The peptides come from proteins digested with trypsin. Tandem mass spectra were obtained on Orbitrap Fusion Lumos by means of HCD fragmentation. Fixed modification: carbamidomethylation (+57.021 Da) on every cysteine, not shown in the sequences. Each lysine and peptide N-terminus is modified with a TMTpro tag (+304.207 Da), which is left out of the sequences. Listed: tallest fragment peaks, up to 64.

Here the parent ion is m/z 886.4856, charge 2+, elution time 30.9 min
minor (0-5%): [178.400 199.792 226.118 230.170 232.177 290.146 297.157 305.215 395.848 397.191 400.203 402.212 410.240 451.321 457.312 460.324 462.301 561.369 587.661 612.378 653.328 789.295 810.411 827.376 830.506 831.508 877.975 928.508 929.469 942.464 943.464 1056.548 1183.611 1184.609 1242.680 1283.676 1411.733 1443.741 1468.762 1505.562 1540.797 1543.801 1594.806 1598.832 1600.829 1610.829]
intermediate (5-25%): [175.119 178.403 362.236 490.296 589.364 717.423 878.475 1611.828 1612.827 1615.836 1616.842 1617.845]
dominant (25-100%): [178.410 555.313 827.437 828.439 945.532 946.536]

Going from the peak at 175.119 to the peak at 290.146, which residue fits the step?
The two peaks differ by 115.027; this matches aspartate (D), residue mass 115.027.

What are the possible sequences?
GQVQLDPQALQDR
How sure: confident

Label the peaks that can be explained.
ion	m/z
y1	175.119
y2	290.146
int PQA	297.157
intact tag	305.215
b1	362.236
int PQAL	410.240
a2	462.301
b2	490.296
a3	561.369
b3	589.364
int PQALQD	653.328
b4	717.423
y7-17	810.411
y7	827.437
b5	830.506
b5 M+1	831.508
precursor-17^2	877.975
b6-17	928.508
y8	942.464
b6	945.532
b6 M+1	946.536
y10	1183.611

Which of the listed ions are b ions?
b1, b2, b3, b4, b5 and b6.

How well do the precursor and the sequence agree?
The m/z should be 886.4847 in theory, so the error is +1.0 ppm.

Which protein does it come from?
Breakpoint cluster region protein (BCR, P11274), residues 1001 to 1013.